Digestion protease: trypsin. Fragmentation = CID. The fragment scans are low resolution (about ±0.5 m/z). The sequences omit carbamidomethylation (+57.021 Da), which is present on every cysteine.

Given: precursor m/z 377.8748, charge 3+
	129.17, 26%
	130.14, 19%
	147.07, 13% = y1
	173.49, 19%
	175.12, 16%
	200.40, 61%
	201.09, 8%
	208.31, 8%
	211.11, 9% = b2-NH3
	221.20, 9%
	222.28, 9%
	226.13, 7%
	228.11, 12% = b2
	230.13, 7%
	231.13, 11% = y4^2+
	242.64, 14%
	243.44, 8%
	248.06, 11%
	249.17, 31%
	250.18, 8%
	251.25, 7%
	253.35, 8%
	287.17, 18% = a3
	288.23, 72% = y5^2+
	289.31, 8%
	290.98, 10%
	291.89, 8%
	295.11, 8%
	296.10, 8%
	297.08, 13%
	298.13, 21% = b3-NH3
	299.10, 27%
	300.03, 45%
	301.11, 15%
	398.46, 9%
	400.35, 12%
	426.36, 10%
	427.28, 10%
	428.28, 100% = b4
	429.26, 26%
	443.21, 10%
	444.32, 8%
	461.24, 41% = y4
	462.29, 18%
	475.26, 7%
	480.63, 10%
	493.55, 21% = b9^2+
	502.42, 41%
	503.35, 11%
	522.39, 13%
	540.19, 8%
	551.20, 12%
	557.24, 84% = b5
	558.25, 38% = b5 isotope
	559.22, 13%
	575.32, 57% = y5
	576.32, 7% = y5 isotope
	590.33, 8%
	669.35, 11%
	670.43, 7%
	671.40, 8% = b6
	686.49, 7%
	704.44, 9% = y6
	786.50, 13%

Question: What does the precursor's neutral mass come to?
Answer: Computed: 1130.603 Da. Method: (m/z − 1.00728) × 3.

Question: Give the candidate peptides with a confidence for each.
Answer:
- ARSLENDAKK	99%

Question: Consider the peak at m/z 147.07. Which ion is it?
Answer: Ion y1 is the peak at m/z 147.07: the last residue (K), charge 1+.

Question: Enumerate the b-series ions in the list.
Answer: b2, b4, b5, b6 and b9.

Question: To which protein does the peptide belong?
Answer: Uncharacterized protein (B9G79_05810, A0A1Z3N6P8, Bdellovibrio bacteriovorus), residues 84 to 93.